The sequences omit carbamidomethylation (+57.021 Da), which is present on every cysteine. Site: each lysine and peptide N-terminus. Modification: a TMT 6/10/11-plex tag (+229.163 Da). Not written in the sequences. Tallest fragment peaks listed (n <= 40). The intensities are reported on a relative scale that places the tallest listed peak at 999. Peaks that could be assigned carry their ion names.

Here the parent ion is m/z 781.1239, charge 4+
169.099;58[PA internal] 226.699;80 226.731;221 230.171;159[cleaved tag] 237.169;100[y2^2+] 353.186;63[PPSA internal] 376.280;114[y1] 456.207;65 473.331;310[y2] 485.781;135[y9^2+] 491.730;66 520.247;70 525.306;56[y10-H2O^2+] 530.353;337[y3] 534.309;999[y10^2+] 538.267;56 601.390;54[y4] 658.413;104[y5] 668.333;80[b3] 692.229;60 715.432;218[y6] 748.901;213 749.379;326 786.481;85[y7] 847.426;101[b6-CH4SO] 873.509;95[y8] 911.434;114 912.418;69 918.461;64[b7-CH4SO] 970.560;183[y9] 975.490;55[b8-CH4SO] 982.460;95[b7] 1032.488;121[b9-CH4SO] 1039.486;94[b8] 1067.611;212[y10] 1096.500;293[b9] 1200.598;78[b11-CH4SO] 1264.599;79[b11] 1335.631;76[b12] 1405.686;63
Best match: M(ox)YQGGEAGGPAAGGM(ox)DEDVPPSAGGAGPK (strong)
Modifications: oxidation on M1 and oxidation on M15 | Chemical formula: C125[13C]8H207N33[15N]2O47S2 | Calculated mass: 3120.4534 Da | Error: +4.2 ppm | Intensity explained: 76% | Cleavages seen: 16 of 28 | Source protein: Heat shock 70 kDa protein 3 (HSP70-3, O65719) | Residues: 616-644 | Protein's organism: Arabidopsis thaliana | Precursor neutral mass: 3120.466 Da | Order not shown by the fragments: M1-Q3, G4-A7, P10-A11, G13-V19

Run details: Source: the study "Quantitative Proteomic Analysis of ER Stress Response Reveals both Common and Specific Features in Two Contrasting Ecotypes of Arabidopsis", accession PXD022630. Species: Arabidopsis thaliana. Whole 9-day-old seedlings treated 12 h with 5 µg/mL tunicamycin or untreated; urea lysis, TCA precipitation, trypsin digestion, TMT labelling, high-pH reverse-phase fractionation, nanoLC-MS/MS on Q Exactive Plus. Conditions of this sample: material: whole seedlings. The digesting enzyme was trypsin. The experiment used HCD for fragmentation.